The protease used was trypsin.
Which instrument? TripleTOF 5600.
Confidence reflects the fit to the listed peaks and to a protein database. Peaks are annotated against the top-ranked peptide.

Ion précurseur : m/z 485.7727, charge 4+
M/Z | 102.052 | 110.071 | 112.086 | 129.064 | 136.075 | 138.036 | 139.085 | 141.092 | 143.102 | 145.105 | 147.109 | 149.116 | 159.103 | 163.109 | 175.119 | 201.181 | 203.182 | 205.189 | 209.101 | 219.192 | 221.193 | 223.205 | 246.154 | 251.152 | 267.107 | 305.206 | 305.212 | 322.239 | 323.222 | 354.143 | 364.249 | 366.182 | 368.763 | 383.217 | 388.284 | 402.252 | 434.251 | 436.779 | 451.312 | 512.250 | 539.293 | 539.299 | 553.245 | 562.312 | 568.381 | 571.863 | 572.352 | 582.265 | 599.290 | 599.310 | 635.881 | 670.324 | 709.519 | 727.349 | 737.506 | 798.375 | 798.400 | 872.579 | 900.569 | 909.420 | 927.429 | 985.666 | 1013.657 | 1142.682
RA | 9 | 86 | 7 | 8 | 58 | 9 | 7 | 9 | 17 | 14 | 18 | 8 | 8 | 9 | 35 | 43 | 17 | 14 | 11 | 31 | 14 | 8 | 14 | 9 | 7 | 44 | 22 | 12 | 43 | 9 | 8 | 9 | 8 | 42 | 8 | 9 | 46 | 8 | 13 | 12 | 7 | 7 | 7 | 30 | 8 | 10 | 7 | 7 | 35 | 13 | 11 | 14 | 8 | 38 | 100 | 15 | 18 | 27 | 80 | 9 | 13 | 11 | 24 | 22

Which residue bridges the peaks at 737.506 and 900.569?
The distance between the peaks is 163.063, which fits the residue mass of tyrosine (Y), 163.063.

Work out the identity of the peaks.
175.119,y1 +R
246.154,y2 +A
383.217,y3 +H
512.250,y4 +E
599.290,y5 +S
670.324,y6 +A
727.349,y7 +G
798.375,y8 +A
927.429,y9 +E
737.506,b1 +[iTRAQ8plex]-K[iTRAQ8plex]
900.569,b2 +Y
1013.657,b3 +I
1142.682,b4 +E
571.863,b4^2+
635.881,b6^2+ +AG
366.182,y3-NH3
582.265,y5-NH3
909.420,y9-H2O
709.519,a1
872.579,a2
985.666,a3
129.064,int. AG
209.101,int. HA
267.107,int. EH
110.071,imm. H
112.086,imm. R-NH3
136.075,imm. Y
305.212,cleaved tag

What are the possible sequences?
{"[iTRAQ8plex]-K[iTRAQ8plex]YIEAGASEHAR": "99%"}

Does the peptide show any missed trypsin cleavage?
1 missed: after K1.

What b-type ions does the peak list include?
b1, b2, b3, b4 and b6.

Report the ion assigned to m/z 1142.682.
m/z: 1142.682 | Ion: b4 | Description: the first 4 residues (KYIE), charge 1+

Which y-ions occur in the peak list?
y1, y2, y3, y4, y5, y6, y7, y8 and y9.